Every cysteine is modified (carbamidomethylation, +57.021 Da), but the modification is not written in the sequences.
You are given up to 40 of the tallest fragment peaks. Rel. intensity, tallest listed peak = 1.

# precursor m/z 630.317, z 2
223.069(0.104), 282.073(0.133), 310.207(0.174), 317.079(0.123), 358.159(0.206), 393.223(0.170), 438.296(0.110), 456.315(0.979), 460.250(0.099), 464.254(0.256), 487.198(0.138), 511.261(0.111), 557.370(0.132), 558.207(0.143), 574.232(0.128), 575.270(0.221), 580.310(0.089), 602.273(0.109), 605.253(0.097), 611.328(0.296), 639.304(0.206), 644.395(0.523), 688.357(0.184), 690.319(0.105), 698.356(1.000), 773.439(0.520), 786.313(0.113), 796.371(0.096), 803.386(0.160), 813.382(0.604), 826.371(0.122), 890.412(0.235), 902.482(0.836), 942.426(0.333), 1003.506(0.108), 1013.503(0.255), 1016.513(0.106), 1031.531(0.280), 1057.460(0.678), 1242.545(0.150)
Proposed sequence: DLEEESTPIVK [0.99]
Formula: C54H90N12O22; Order not fixed by the main ion series: D1-L2, P8-K11
Peak identities: {"b3": 358.159, "y4": 456.315, "b4": 487.198, "y5": 557.370, "y6": 644.395, "y7": 773.439, "b7-H2O": 786.313, "y8": 902.482, "y9-H2O": 1013.503, "y9": 1031.531}

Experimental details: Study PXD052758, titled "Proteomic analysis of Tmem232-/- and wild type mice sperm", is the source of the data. Taxonomy: Mus musculus. The sample: material: sperm from caudal epididymis; time: 8 weeks old; multiplexed genotypes: Tmem232 knockout and wild type. For digestion, trypsin was used. Note that the instrument was timsTOF Pro. Multiply charged fragments may be listed at their singly charged m/z, since the data were charge-deconvoluted.